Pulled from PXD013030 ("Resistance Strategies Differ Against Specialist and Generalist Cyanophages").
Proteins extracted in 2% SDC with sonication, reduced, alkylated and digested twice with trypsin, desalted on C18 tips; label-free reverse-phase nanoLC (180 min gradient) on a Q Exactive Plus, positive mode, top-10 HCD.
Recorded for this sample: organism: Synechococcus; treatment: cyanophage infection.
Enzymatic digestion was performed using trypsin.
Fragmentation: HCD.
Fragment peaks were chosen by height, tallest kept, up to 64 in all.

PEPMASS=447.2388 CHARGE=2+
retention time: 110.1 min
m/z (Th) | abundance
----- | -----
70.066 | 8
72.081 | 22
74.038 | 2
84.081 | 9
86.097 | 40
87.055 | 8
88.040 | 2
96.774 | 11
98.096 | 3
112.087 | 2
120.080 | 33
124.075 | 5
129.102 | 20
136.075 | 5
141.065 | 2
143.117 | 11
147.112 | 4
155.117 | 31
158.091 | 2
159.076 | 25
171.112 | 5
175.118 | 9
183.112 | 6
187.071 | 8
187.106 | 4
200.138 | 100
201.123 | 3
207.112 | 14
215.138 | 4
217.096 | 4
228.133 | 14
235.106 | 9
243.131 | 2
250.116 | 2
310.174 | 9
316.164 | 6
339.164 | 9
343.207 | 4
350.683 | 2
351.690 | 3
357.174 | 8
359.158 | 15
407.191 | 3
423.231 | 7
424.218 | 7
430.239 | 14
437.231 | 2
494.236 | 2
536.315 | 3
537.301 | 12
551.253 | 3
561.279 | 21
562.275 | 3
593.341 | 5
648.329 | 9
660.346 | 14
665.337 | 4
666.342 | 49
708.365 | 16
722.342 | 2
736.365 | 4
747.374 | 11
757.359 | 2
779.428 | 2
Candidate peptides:
1) (cam)-GIELNYK | 80%
Observed mass: 892.463 Da
Ions assigned:
147.112,y1
310.174,y2
424.218,y3
537.301,y4
666.342,y5
779.428,y6
228.133,b2
357.174,b3
129.102,y1-H2O
407.191,y3-NH3
648.329,y5-H2O
339.164,b3-H2O
87.055,a1
200.138,a2
215.138,int. IE-CO
243.131,int. IE
84.081,immonium K-NH3
86.097,immonium L/I
136.075,immonium Y